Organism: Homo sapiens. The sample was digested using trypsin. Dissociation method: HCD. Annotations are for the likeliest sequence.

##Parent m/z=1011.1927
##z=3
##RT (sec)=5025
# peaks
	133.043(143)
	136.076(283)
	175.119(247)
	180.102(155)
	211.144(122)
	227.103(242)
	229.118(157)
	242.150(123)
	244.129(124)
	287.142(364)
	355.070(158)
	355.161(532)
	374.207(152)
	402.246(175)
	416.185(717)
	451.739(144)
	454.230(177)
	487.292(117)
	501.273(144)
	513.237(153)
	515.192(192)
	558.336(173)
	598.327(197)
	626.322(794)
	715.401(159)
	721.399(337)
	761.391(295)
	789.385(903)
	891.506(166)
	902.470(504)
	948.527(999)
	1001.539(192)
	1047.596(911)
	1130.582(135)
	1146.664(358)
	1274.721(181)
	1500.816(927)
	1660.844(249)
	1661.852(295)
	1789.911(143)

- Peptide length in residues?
  Peptide length = 26 residues.

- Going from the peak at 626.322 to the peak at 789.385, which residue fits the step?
  Between the peaks lies a gap of 163.063, matching tyrosine (Y), for which the residue mass is 163.063.

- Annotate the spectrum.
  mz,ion
133.04,imm(C(cam))
136.08,imm(Y)
175.12,y1
211.14,int PI
227.10,int EP
229.12,int VE
242.15,int IQ
287.14,b2
355.16,int PEQ
374.21,int PIY
402.25,y3
416.19,b3
454.23,int PEQV
487.29,int PIYL
513.24,b4
515.19,int QC[Carbamidomethyl]PE
558.34,y5
598.33,a5
626.32,b5
715.40,int PIYLVE
721.40,y6
761.39,a6
789.39,b6
891.51,y8
902.47,b7
948.53,y9
1001.54,b8
1047.60,y10
1130.58,b9
1146.66,y11
1274.72,y12
1500.82,y14
1660.84,y15
1661.85,y15 M+1

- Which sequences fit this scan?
  [Acetyl]-LMEPIYLVEIQC[Carbamidomethyl]PEQVVGGIYGVLNR
Estimated confidence: secure, 99%

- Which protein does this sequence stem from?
  Elongation factor 2 (EEF2, P13639), residues 740 to 765.

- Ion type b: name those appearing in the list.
  b2, b3, b4, b5, b6, b7, b8 and b9.

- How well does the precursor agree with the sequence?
  The error is +0.1 ppm, given a calculated m/z of 1011.1926.